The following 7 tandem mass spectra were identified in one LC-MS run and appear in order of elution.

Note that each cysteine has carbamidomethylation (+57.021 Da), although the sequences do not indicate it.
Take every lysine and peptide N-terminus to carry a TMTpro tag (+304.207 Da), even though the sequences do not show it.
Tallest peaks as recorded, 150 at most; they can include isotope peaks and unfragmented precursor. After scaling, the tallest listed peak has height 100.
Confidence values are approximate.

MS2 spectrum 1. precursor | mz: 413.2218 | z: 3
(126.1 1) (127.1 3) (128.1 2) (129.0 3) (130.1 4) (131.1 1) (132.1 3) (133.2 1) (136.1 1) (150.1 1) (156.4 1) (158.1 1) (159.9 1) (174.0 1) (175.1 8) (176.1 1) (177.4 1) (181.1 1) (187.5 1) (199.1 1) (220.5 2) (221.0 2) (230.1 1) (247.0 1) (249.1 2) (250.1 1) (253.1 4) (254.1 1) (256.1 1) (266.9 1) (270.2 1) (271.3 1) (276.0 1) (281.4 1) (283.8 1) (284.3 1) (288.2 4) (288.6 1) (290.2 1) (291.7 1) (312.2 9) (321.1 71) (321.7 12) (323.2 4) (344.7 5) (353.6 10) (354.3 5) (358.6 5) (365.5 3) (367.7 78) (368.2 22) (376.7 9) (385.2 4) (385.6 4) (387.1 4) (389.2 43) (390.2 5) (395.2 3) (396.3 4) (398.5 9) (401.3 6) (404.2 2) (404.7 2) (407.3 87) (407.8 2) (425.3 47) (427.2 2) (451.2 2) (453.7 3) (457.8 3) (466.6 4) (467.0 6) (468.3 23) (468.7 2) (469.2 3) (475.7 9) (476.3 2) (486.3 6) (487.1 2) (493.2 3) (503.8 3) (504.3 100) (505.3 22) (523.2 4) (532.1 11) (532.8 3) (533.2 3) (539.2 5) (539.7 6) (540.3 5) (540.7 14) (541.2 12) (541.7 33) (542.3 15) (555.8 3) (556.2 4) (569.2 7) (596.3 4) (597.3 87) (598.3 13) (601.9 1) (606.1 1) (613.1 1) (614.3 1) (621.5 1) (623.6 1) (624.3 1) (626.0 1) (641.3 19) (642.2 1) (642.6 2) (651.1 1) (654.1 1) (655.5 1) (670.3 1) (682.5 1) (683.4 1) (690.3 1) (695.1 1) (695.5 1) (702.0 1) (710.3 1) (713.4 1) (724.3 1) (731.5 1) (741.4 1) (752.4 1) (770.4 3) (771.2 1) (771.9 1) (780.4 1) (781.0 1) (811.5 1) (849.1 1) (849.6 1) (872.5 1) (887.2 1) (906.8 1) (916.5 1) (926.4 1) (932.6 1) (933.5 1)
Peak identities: 175.1 y1, 288.2 y2, 312.2 y5-H2O++, 321.1 y5++, 367.7 b3++, 376.7 y6-H2O++, 389.2 y3, 390.2 y3 13C, 407.3 prec-H2O+++, 425.3 b4++, 468.3 b1, 475.7 b5++, 504.3 y4, 505.3 y4 13C, 532.1 b6++, 569.2 a2, 597.3 b2, 598.3 b2 13C, 641.3 y5, 642.2 y5 13C, 770.4 y6, 771.2 y6 13C
Candidate sequences:
#1 YEHDTLR (confident, 99%)
Calculated monoisotopic mass: 1236.6423 Da; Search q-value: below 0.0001; Species: Streptomyces formicae

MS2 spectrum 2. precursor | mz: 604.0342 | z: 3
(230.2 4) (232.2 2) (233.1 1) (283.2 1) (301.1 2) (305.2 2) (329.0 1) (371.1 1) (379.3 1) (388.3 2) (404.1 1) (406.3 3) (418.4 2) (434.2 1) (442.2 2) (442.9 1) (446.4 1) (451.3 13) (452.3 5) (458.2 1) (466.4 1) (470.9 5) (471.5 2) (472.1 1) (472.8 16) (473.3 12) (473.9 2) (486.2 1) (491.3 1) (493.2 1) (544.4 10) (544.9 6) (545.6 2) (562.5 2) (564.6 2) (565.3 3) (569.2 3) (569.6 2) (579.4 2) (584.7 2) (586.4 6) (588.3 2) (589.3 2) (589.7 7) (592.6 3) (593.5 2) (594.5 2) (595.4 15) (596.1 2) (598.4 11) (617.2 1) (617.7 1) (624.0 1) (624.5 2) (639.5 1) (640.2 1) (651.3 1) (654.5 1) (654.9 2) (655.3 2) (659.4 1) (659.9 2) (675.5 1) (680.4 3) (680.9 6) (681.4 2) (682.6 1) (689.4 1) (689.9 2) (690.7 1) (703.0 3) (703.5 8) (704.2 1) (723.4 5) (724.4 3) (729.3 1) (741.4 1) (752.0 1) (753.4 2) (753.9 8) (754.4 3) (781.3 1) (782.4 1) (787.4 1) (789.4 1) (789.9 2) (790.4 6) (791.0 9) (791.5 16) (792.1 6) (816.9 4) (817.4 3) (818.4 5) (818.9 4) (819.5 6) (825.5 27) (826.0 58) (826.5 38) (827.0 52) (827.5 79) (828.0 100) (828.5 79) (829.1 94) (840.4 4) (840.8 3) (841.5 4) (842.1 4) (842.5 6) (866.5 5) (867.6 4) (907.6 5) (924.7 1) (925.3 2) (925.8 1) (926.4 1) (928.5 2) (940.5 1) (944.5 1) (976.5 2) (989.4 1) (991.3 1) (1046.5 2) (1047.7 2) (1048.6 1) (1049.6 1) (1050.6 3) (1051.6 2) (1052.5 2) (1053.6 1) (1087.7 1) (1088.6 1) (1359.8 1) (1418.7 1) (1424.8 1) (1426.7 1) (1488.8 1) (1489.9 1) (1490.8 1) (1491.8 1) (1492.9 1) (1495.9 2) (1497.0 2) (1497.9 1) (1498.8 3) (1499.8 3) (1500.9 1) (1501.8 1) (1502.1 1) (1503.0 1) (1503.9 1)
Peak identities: 406.3 b1, 451.3 y1, 452.3 y1 13C, 470.9 y3++, 544.4 y4++, 594.5 b3, 598.4 prec-H2O+++, 680.4 b7++, 703.0 y7++, 723.4 b4
Candidate sequences:
#1 TSTEFGKK (fairly confident, 90%)
Calculated monoisotopic mass: 1809.0818 Da; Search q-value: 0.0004; Species: Streptomyces formicae

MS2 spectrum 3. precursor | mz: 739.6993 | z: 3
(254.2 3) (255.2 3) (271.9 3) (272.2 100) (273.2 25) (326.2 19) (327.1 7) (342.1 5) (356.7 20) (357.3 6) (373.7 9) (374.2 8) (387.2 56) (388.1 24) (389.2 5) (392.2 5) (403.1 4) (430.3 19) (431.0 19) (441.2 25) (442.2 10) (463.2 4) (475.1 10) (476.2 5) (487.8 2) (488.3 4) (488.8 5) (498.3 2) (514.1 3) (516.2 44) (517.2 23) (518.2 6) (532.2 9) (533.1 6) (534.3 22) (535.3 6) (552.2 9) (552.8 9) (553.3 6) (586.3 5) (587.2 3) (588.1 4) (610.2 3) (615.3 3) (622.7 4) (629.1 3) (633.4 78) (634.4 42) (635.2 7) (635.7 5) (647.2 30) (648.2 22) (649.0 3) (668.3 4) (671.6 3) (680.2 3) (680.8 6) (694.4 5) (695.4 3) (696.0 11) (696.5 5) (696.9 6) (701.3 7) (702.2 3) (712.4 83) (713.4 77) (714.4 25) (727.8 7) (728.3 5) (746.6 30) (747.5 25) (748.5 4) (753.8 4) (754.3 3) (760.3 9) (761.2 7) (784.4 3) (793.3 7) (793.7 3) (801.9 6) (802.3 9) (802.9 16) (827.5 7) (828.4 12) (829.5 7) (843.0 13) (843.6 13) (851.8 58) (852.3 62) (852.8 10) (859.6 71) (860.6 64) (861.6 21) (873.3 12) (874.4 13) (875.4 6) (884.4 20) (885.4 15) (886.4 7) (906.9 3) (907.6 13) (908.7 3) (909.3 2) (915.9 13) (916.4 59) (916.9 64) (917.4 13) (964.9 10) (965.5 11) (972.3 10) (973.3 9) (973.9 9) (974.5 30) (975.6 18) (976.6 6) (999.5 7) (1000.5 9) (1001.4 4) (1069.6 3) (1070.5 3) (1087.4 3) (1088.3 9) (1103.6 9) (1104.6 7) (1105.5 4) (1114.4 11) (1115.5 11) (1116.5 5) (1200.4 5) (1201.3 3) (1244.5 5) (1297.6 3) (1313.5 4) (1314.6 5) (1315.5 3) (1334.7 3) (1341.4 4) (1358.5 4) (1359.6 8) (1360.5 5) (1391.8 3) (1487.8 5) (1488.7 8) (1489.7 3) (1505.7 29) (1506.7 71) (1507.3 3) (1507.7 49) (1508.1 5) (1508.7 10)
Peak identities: 255.2 y2-NH3, 272.2 y2, 356.7 y6++, 387.2 y3, 392.2 b1, 463.2 b2, 498.3 y4-H2O, 516.2 y4, 534.3 b3, 535.3 b3 13C, 615.3 y5, 633.4 b4, 634.4 b4 13C, 696.0 b11++, 712.4 y6, 746.6 b5, 801.9 b13++, 827.5 y7, 851.8 b14++, 859.6 b6, 884.4 y8, 916.4 b15++, 974.5 b7, 975.6 b7 13C, 999.5 y9, 1103.6 b8, 1104.6 b8 13C, 1114.4 y10, 1358.5 y12, 1505.7 b12
Candidate sequences:
#1 SAAVLLDEDDGDPVEDPR (confident, 99%)
Calculated monoisotopic mass: 2216.0769 Da; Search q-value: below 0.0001; Species: Streptomyces formicae

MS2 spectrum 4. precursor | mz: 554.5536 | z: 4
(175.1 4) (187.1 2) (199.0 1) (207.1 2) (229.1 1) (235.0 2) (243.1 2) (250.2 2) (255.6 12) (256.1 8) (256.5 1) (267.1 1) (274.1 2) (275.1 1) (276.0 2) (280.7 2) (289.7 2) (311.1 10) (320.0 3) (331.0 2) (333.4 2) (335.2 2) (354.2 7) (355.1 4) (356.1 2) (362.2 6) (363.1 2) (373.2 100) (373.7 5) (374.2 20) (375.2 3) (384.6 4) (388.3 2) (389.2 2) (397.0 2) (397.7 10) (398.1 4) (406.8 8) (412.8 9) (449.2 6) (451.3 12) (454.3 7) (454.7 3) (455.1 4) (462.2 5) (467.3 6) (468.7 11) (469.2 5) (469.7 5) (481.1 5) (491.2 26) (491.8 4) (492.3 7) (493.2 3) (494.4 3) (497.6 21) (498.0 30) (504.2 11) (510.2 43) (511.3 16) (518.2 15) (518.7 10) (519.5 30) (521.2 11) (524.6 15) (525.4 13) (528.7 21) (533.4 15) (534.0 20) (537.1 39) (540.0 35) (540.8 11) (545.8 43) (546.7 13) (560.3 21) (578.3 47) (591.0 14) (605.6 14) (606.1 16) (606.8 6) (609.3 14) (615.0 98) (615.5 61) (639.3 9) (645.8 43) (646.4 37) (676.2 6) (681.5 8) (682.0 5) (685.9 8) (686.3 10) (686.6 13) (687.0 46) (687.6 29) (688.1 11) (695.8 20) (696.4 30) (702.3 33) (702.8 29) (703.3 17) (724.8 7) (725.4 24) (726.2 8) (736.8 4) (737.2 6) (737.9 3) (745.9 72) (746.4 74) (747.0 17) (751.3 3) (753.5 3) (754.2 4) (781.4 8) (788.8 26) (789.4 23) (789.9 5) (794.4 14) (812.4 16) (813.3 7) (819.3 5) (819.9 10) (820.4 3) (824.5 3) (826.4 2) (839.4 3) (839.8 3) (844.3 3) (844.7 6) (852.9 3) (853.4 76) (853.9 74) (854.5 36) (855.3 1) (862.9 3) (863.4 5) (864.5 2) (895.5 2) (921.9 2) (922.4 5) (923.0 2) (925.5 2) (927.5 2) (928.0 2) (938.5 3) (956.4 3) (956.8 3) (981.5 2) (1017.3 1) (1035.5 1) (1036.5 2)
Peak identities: 175.1 y1, 255.6 y4++, 362.2 b1, 363.1 b1 13C, 373.2 y3, 491.2 b2, 510.2 y4, 511.3 y4 13C, 518.2 y8++, 560.3 b3-H2O, 578.3 b3, 591.0 b8++, 615.0 b13+++, 639.3 y5, 645.8 y10++, 687.0 b10-H2O++, 696.4 b10++, 702.3 y11++, 725.4 b4, 726.2 b4 13C, 745.9 y12++, 788.8 b11++, 794.4 b5-H2O, 812.4 b5, 813.3 b5 13C, 853.4 b12++, 938.5 y7, 1035.5 y8
Candidate sequences:
#1 GESFSLVRPLWEHPTR (confident, 99%)
Calculated monoisotopic mass: 2214.1870 Da; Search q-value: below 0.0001; Species: Streptomyces formicae

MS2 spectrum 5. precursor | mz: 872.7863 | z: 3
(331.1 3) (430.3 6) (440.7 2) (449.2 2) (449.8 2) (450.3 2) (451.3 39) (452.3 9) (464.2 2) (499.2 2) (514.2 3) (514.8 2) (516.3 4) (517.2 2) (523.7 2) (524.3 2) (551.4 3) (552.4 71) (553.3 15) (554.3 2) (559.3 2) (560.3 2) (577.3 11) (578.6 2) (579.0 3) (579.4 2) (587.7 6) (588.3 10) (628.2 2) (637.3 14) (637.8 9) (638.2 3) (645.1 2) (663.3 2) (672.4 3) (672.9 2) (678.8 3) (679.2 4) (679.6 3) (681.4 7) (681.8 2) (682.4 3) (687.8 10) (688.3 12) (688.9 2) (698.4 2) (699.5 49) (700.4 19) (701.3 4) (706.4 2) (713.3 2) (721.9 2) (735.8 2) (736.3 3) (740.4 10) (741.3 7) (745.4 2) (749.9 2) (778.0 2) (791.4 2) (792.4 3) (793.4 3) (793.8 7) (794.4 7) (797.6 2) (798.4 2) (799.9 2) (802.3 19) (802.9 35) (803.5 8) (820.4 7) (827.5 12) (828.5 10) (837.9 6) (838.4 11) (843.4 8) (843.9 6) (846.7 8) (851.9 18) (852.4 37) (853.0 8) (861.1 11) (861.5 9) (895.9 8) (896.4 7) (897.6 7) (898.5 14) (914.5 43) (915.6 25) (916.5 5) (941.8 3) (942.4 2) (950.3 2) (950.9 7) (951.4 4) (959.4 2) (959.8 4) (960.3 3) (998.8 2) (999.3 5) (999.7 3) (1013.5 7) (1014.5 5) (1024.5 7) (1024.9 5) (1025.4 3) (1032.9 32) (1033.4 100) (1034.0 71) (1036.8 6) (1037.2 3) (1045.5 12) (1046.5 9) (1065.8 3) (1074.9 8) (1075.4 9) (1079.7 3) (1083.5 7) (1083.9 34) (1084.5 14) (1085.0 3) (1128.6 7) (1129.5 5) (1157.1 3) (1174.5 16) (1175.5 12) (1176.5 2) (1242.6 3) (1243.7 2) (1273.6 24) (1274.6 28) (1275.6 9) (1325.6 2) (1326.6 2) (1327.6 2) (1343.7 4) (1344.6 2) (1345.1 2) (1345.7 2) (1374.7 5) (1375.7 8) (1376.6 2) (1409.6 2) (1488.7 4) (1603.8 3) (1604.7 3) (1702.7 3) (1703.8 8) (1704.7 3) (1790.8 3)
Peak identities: 449.2 b2, 451.3 y1, 452.3 y1 13C, 552.4 y2, 553.3 y2 13C, 559.3 b4-H2O, 577.3 b4, 588.3 b9++, 637.3 b10++, 672.4 y9++, 688.3 b11++, 699.5 y3, 700.4 y3 13C, 721.9 y10++, 740.4 b5, 802.3 b13++, 827.5 y4, 851.9 b14++, 898.5 b7, 914.5 y5, 915.6 y5 13C, 1013.5 y6, 1014.5 y6 13C, 1033.4 b17++, 1045.5 b8, 1046.5 b8 13C, 1083.9 b18++, 1084.5 y17++, 1128.6 y7, 1129.5 y7 13C, 1174.5 b9, 1175.5 b9 13C, 1242.6 y8, 1243.7 y8 13C, 1273.6 b10, 1343.7 y9, 1344.6 y9 13C, 1374.7 b11, 1488.7 b12, 1603.8 b13, 1604.7 b13 13C, 1702.7 b14
Candidate sequences:
#1 GSGAYGTFEVTNDVSQFTK (confident, 99%)
Calculated monoisotopic mass: 2615.3364 Da; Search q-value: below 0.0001; Species: Streptomyces formicae

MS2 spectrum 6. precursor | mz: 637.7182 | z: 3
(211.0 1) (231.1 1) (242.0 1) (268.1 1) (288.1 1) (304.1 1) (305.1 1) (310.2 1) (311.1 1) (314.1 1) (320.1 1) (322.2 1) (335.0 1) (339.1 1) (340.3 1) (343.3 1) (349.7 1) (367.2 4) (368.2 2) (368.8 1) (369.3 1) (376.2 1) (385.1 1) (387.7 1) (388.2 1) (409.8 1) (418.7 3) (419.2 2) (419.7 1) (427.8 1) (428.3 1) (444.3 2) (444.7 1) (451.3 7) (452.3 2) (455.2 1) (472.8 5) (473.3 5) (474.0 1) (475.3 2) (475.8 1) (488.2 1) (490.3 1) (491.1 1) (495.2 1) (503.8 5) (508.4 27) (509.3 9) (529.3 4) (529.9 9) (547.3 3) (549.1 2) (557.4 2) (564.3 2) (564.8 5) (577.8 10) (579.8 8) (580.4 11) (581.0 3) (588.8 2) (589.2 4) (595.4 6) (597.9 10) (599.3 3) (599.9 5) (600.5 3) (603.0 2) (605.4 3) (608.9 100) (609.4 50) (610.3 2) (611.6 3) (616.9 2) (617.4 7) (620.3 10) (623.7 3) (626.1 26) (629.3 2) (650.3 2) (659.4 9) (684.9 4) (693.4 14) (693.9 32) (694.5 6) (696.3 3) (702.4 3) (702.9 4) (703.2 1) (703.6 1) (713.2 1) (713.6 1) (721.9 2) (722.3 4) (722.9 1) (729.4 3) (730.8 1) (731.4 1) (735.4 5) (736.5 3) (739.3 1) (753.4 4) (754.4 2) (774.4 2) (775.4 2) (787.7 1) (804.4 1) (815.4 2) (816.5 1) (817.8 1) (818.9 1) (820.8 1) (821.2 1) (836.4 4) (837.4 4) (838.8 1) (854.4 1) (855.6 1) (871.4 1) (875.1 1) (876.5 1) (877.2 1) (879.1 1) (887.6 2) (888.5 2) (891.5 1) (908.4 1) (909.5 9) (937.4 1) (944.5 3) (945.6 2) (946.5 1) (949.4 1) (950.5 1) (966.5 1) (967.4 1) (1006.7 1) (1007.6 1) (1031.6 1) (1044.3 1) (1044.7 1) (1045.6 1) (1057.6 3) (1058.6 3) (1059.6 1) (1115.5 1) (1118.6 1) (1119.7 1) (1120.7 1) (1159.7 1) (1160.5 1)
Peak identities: 451.3 y1, 452.3 y1 13C, 472.8 b6++, 508.4 y2, 509.3 y2 13C, 579.8 b8++, 595.4 y3, 608.9 b9++, 659.4 b10++, 693.9 b11-H2O++, 696.3 y4, 702.4 b11++, 735.4 y5-H2O, 753.4 y5, 754.4 y5 13C, 887.6 b5, 944.5 b6, 945.6 b6 13C, 1057.6 b7
Candidate sequences:
#1 DLLQIGITGTSGK (fairly confident, 90%)
Calculated monoisotopic mass: 1910.1334 Da; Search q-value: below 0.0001; Species: Streptomyces formicae

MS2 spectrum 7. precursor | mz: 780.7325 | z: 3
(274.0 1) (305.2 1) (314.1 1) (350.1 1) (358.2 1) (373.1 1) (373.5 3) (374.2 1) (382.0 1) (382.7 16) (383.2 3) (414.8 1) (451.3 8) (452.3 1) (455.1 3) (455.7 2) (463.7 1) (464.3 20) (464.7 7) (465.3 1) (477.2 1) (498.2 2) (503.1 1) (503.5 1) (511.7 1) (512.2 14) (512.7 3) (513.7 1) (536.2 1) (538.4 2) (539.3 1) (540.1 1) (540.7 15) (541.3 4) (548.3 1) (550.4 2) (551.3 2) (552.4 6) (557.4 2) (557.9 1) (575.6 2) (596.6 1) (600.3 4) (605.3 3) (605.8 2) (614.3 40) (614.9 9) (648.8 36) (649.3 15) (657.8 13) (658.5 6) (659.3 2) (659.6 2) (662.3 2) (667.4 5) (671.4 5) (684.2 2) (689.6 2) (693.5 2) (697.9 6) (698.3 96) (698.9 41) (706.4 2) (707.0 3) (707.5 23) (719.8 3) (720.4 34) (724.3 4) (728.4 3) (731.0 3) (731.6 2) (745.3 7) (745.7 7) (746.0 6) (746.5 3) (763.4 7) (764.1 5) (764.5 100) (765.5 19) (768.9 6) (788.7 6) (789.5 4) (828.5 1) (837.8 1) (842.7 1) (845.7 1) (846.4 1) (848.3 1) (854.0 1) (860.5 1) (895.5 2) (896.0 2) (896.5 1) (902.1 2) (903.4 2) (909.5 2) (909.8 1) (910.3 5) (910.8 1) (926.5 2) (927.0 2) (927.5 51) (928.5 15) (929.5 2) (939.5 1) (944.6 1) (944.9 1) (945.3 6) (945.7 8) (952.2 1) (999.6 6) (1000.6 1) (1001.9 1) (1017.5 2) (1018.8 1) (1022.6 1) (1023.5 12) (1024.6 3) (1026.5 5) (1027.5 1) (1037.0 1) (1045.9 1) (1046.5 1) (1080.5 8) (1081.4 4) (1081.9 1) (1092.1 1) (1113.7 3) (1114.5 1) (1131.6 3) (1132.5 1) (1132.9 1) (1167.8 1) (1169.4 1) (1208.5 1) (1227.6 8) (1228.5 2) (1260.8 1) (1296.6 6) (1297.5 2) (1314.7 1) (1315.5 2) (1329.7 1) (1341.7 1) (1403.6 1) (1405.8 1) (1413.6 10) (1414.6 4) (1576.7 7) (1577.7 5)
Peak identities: 382.7 y4++, 451.3 y1, 452.3 y1 13C, 464.3 y5++, 512.2 b6++, 540.7 b7++, 552.4 y2, 605.3 b8-H2O++, 614.3 b8++, 648.8 b9-H2O++, 657.8 b9++, 667.4 y3, 698.3 b10-H2O++, 707.5 b10++, 724.3 b4, 764.5 y4, 765.5 y4 13C, 927.5 y5, 928.5 y5 13C, 945.3 b14++, 1023.5 b6, 1024.6 b6 13C, 1026.5 y6, 1027.5 y6 13C, 1080.5 b7, 1081.4 b7 13C, 1113.7 y7, 1114.5 y7 13C, 1227.6 b8, 1228.5 b8 13C, 1296.6 b9-H2O, 1297.5 b9-H2O 13C, 1413.6 b10, 1414.6 b10 13C, 1576.7 b11, 1577.7 b11 13C
Candidate sequences:
#1 DSGCWLGFSVYPDTK (confident, 99%)
Calculated monoisotopic mass: 2339.1753 Da; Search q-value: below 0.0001; Species: Streptomyces formicae

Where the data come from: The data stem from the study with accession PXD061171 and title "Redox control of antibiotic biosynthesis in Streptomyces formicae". Material from Streptomyces formicae was analysed. Experimental condition: material: whole-cell biomass; medium: SFM agar; time: 5 days growth. The proteins underwent trypsin digestion. Instrument used: Orbitrap Eclipse. Fragmentation used: CID. The fragment scans are low resolution (about ±0.5 m/z).